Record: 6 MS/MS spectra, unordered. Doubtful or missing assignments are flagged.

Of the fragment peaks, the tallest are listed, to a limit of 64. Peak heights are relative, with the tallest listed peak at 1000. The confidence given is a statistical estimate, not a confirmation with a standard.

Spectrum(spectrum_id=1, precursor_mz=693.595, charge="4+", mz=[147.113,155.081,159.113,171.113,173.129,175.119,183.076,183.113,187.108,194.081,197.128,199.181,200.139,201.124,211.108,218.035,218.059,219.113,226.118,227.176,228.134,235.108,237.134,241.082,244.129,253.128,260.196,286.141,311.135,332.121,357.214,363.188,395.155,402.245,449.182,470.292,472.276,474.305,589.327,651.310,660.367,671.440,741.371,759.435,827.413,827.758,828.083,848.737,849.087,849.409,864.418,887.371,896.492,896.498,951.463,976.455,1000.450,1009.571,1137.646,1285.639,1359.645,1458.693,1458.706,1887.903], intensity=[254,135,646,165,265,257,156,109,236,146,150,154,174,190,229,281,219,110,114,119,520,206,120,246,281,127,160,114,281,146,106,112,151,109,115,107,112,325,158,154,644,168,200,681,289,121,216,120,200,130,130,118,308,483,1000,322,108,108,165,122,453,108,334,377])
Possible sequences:
#1 VQAERPDTM[+15.9949]LGVVC[+119.0041]GALHVADVSLR - 40%
Interpreted peaks: 175.119 -> y1 | 474.305 -> y4 | 589.327 -> y5 | 660.367 -> y6 | 759.435 -> y7 | 896.492 -> y8 | 1009.571 -> y9 | 1137.646 -> y11 | 1359.645 -> y12 | 1458.706 -> y13 | 848.737 -> y23(3+) | 228.134 -> b2 | 211.108 -> b2-NH3 | 200.139 -> a2 | 286.141 -> int VAD

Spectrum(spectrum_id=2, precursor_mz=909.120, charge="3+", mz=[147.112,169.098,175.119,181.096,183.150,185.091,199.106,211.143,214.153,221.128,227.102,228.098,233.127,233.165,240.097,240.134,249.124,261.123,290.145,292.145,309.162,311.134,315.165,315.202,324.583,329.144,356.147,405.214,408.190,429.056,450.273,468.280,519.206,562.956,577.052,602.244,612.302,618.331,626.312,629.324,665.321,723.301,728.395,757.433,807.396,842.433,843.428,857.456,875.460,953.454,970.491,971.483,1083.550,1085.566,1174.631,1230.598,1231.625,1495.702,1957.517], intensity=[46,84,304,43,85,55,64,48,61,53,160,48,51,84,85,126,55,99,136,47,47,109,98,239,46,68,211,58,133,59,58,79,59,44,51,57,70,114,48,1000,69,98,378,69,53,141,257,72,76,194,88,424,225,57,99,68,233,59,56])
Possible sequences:
#1 EKPYFPIPEEYTFIQ(deam)NVPLEDR - 55%
#2 EKPYFPIPEEYTFIQN(deam)VPLEDR - 30%
Positional isomers that this scan does not fully resolve.
Interpreted peaks for the first candidate: 175.119 -> y1 | 290.145 -> y2 | 629.324 -> y5 | 315.165 -> y5(2+) | 728.395 -> y6 | 842.433 -> y7 | 971.483 -> y8 | 1231.625 -> y10 | 665.321 -> b5 | 875.460 -> b7 | 1230.598 -> b10 | 612.302 -> y5-NH3 | 953.454 -> y8-H2O | 240.134 -> b2-H2O | 169.098 -> b3-H2O(2+) | 857.456 -> b7-H2O | 1083.550 -> b9-H2O | 183.150 -> int PI-CO | 199.106 -> int PE-CO | 211.143 -> int PI | 221.128 -> int TF-CO | 227.102 -> int PE | 233.127 -> int PY-CO | 249.124 -> int TF | 261.123 -> int PY | 356.147 -> int PEE | 408.190 -> int PYF | 519.206 -> int PEEY | 618.331 -> int PYFPI

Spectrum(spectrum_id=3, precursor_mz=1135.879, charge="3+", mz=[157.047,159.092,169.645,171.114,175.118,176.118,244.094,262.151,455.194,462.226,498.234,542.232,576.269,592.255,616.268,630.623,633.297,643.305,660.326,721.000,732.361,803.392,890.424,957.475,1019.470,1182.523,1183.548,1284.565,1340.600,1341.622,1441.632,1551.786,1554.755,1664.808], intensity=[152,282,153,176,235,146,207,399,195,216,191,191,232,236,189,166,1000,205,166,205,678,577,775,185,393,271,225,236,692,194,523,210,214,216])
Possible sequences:
#1 NQPSALLSASASQSPMEDQGEMER(+6)EVK(+6)SPGAR(+6) - 45%
Interpreted peaks: 1183.548 -> y21(2+) | 1341.622 -> y25(2+) | 498.234 -> b5 | 1340.600 -> b25(2+)

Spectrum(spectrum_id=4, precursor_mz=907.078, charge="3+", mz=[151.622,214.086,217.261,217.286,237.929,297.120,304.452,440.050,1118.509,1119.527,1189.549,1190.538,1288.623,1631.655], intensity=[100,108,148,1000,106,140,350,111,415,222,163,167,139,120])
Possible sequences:
#1 EGQESSSSAANTNPAVAPPC[+119.0041]VVVEEK - 35%
Interpreted peaks: 1118.509 -> y9 | 1189.549 -> y10 | 1288.623 -> y11 | 297.120 -> b3-H2O

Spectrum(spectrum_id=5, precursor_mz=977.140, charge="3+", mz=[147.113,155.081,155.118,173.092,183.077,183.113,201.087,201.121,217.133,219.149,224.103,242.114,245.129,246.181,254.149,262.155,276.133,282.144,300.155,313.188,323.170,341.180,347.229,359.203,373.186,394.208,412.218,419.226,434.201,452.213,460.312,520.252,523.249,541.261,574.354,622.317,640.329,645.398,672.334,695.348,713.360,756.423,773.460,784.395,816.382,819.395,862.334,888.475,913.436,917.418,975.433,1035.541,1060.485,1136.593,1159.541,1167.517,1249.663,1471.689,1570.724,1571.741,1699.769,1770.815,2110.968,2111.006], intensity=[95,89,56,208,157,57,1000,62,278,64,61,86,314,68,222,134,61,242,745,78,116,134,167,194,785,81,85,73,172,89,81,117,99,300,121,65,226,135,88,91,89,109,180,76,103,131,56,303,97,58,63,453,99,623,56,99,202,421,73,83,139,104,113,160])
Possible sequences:
#1 EAVFPFQPGSVAEVC[+119.0041]ITFDQANLTVK - 40%
Interpreted peaks: 147.113 -> y1 | 246.181 -> y2 | 347.229 -> y3 | 460.312 -> y4 | 574.354 -> y5 | 645.398 -> y6 | 773.460 -> y7 | 888.475 -> y8 | 1035.541 -> y9 | 1136.593 -> y10 | 1249.663 -> y11 | 1471.689 -> y12 | 1770.815 -> y15 | 2111.006 -> y19 | 201.087 -> b2 | 300.155 -> b3 | 819.395 -> b7 | 756.423 -> y7-NH3 | 183.077 -> b2-H2O | 282.144 -> b3-H2O | 173.092 -> a2 | 155.081 -> int PG | 217.133 -> int FP-CO | 224.103 -> int PGS-H2O | 242.114 -> int PGS | 245.129 -> int FP | 276.133 -> int FQ | 341.180 -> int PGSV | 373.186 -> int PFQ | 412.218 -> int PGSVA | 520.252 -> int FPFQ | 541.261 -> int PGSVAE

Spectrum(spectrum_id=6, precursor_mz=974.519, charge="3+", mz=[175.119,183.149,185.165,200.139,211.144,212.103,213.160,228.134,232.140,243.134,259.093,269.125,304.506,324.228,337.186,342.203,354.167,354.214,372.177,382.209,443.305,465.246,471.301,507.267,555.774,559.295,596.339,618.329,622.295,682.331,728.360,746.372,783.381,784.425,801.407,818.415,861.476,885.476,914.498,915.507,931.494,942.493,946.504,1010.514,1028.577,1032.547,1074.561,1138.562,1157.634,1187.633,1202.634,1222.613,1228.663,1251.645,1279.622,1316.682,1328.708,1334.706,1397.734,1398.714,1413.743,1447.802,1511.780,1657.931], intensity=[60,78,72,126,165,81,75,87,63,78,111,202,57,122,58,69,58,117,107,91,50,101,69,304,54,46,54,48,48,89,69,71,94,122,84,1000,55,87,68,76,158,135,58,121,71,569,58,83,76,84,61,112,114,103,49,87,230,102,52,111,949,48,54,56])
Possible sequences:
#1 VQLC[+71.0371]C[+71.0371]QRNIPLLFLQNITGFM[+15.9949]VGR - 90%
Interpreted peaks: 175.119 -> y1 | 232.140 -> y2 | 682.331 -> y6 | 783.381 -> y7 | 1010.514 -> y9 | 1138.562 -> y10 | 1251.645 -> y11 | 1398.714 -> y12 | 1511.780 -> y13 | 861.476 -> y15(2+) | 228.134 -> b2 | 946.504 -> y9-CH4SO | 1074.561 -> y10-CH4SO | 1447.802 -> y13-CH4SO | 1657.931 -> y15-CH4SO | 1279.622 -> b10-H2O | 200.139 -> a2

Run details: The sample comes from Homo sapiens. The study tests a T2A self-cleaving peptide and a non-cleavable mutant as matched controls for TurboID proximity labeling, so that the protein of interest is present in both experimental and control setups. It is applied to find interactors of the glucocorticoid receptor and the SARS-CoV-2 nucleocapsid and NSP7 proteins in doxycycline-inducible human cells. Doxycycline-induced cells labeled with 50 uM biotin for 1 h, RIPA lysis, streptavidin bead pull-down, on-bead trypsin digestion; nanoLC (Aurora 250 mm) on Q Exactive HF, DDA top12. The digestion used trypsin. Spectra from Q Exactive HF. Processing: isotope clusters collapsed and converted to charge 1; other peaks left as measured.